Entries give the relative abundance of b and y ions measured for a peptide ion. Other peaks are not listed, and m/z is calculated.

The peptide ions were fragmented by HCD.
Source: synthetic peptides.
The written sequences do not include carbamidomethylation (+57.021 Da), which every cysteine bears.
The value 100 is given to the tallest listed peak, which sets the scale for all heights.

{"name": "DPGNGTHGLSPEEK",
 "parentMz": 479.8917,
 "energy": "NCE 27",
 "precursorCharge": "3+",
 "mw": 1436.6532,
 "peaks": [[147.113, 9, "y1"], [213.087, 14, "b2"], [251.629, 8, "y4(2+)"], [270.108, 4, "b3"], [276.155, 17, "y2"], [295.145, 3, "y5(2+)"], [340.143, 3, "b7(2+)"], [368.654, 2, "b8(2+)"], [380.198, 1, "y7(2+)"], [384.151, 2, "b4"], [441.173, 1, "b5"], [448.727, 11, "y8(2+)"], [499.251, 6, "y9(2+)"], [502.251, 22, "y4"], [527.762, 17, "y10(2+)"], [584.783, 16, "y11(2+)"], [589.283, 15, "y5"], [613.294, 100, "y12(2+)"], [661.820, 12, "y13(2+)"], [702.367, 4, "y6"], [759.388, 21, "y7"], [896.447, 4, "y8"]]}

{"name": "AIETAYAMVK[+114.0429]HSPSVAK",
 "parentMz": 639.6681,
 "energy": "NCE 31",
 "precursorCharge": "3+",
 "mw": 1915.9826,
 "peaks": [[147.113, 11, "y1"], [185.128, 46, "b2"], [218.150, 12, "y2"], [314.171, 8, "b3"], [317.218, 4, "y3"], [415.219, 3, "b4"], [484.270, 2, "y8(2+)"], [501.303, 15, "y5"], [533.804, 5, "y9(2+)"], [588.335, 19, "y6"], [599.324, 21, "y10(2+)"], [634.843, 30, "y11(2+)"], [716.374, 46, "y12(2+)"], [720.356, 2, "b7"], [725.394, 20, "y7"], [751.893, 32, "y13(2+)"], [802.417, 52, "y14(2+)"], [866.938, 100, "y15(2+)"], [967.532, 18, "y8"], [1066.600, 12, "y9"], [1197.641, 8, "y10"], [1268.678, 7, "y11"]]}

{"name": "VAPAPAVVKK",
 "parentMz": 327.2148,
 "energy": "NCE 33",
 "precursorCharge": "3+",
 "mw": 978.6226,
 "peaks": [[147.113, 25, "y1"], [171.113, 35, "b2"], [187.642, 2, "y3(2+)"], [268.166, 100, "b3"], [275.208, 44, "y2"], [321.221, 55, "y6(2+)"], [339.203, 15, "b4"], [356.739, 6, "y7(2+)"], [374.276, 36, "y3"], [405.266, 3, "y8(2+)"], [436.255, 10, "b5"], [473.345, 23, "y4"], [544.382, 34, "y5"], [641.434, 62, "y6"], [712.472, 19, "y7"], [809.524, 1, "y8"]]}

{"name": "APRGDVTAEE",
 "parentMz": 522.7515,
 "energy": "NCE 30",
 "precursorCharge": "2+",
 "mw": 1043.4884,
 "peaks": [[148.060, 59, "y1"], [277.103, 18, "y2"], [348.140, 7, "y3"], [349.185, 11, "b7(2+)"], [384.704, 15, "b8(2+)"], [449.225, 7, "b9(2+)"], [497.247, 12, "b5"], [596.315, 21, "b6"], [697.363, 51, "b7"], [768.400, 100, "b8"], [897.442, 61, "b9"]]}

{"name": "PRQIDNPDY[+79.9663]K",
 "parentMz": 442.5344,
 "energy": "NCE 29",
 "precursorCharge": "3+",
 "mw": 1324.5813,
 "peaks": [[147.113, 6, "y1"], [191.614, 4, "b3(2+)"], [248.156, 4, "b4(2+)"], [254.161, 12, "b2"], [301.615, 68, "y4(2+)"], [305.669, 30, "b5(2+)"], [358.636, 2, "y5(2+)"], [362.690, 10, "b6(2+)"], [382.220, 26, "b3"], [390.142, 51, "y2"], [495.304, 10, "b4"], [505.169, 43, "y3"], [602.222, 100, "y4"], [610.331, 54, "b5"], [716.265, 8, "y5"], [724.374, 33, "b6"], [831.292, 4, "y6"]]}

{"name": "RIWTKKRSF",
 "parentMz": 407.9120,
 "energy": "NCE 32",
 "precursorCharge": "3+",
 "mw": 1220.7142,
 "peaks": [[166.086, 4, "y1"], [228.640, 6, "b3(2+)"], [253.118, 3, "y2"], [269.161, 2, "y4(2+)"], [270.192, 30, "b2"], [333.208, 5, "y5(2+)"], [383.732, 3, "y6(2+)"], [407.258, 2, "b6(2+)"], [409.219, 21, "y3"], [456.272, 26, "b3"], [476.772, 3, "y7(2+)"], [485.309, 6, "b7(2+)"], [528.825, 4, "b8(2+)"], [537.314, 100, "y4"], [557.319, 13, "b4"], [665.409, 37, "y5"], [685.414, 7, "b5"], [766.457, 19, "y6"], [952.536, 3, "y7"]]}

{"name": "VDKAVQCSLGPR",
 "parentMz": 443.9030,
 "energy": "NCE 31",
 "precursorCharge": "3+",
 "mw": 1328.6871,
 "peaks": [[175.119, 31, "y1"], [215.103, 9, "b2"], [221.642, 2, "y4(2+)"], [257.155, 2, "b5(2+)"], [272.172, 13, "y2"], [321.184, 9, "b6(2+)"], [329.193, 100, "y3"], [343.198, 2, "b3"], [345.174, 3, "y6(2+)"], [401.200, 2, "b7(2+)"], [414.235, 23, "b4"], [442.277, 72, "y4"], [444.716, 2, "b8(2+)"], [513.303, 18, "b5"], [529.309, 74, "y5"], [558.303, 22, "y10(2+)"], [615.817, 43, "y11(2+)"], [641.362, 11, "b6"], [689.340, 61, "y6"], [801.392, 8, "b7"], [817.398, 20, "y7"], [888.424, 6, "b8"], [916.467, 20, "y8"], [987.504, 20, "y9"]]}

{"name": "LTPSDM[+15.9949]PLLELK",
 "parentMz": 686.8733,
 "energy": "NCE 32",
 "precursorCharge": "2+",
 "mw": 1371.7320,
 "peaks": [[147.113, 6, "y1"], [215.139, 11, "b2"], [260.197, 11, "y2"], [389.239, 4, "y3"], [502.324, 3, "y4"], [531.281, 1, "y9(2+)"], [579.807, 100, "y10(2+)"], [630.331, 5, "y11(2+)"], [712.460, 18, "y6"], [859.496, 4, "y7"], [974.523, 8, "y8"], [1061.555, 14, "y9"], [1158.608, 18, "y10"]]}

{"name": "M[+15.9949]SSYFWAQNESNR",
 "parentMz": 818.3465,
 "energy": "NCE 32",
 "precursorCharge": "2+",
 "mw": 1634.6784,
 "peaks": [[175.119, 6, "y1"], [235.075, 56, "b2"], [289.162, 5, "y2"], [322.107, 15, "b3"], [376.194, 15, "y3"], [485.170, 6, "b4"], [505.237, 7, "y4"], [619.279, 22, "y5"], [632.238, 3, "b5"], [747.338, 32, "y6"], [818.375, 93, "y7"], [1004.454, 100, "y8"], [1151.523, 69, "y9"], [1314.586, 28, "y10"], [1401.618, 18, "y11"], [1488.650, 6, "y12"]]}

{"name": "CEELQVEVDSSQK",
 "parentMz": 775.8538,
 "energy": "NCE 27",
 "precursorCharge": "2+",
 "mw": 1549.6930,
 "peaks": [[147.113, 4, "y1"], [290.081, 55, "b2"], [362.203, 6, "y3"], [419.123, 100, "b3"], [449.235, 23, "y4"], [532.207, 33, "b4"], [564.262, 33, "y5"], [660.266, 19, "b5"], [663.331, 23, "y6"], [759.334, 11, "b6"], [792.373, 66, "y7"], [888.377, 4, "b7"], [891.442, 80, "y8"], [987.445, 6, "b8"], [1019.500, 64, "y9"], [1132.584, 49, "y10"], [1261.627, 44, "y11"]]}

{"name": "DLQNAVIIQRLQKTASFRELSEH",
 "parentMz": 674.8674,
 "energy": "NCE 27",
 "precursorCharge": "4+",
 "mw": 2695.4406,
 "peaks": [[156.077, 50, "y1"], [229.118, 29, "b2"], [357.177, 21, "b3"], [542.257, 21, "b5"], [610.659, 7, "y15(3+)"], [648.353, 29, "y16(3+)"], [686.048, 57, "y17(3+)"], [719.071, 86, "y18(3+)"], [742.750, 43, "y19(3+)"], [780.764, 100, "y20(3+)"], [823.450, 71, "y21(3+)"]]}

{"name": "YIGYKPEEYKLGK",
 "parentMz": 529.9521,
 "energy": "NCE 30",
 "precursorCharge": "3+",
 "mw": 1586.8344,
 "peaks": [[147.113, 3, "y1"], [204.134, 6, "y2"], [277.155, 11, "b2"], [304.692, 1, "y5(2+)"], [317.218, 4, "y3"], [334.176, 2, "b3"], [445.313, 2, "y4"], [482.261, 5, "y8(2+)"], [546.308, 17, "y9(2+)"], [608.377, 4, "y5"], [627.840, 2, "y10(2+)"], [656.351, 100, "y11(2+)"], [712.893, 26, "y12(2+)"], [737.419, 3, "y6"], [866.462, 2, "y7"], [963.515, 56, "y8"], [980.472, 1, "b8"], [1091.609, 2, "y9"]]}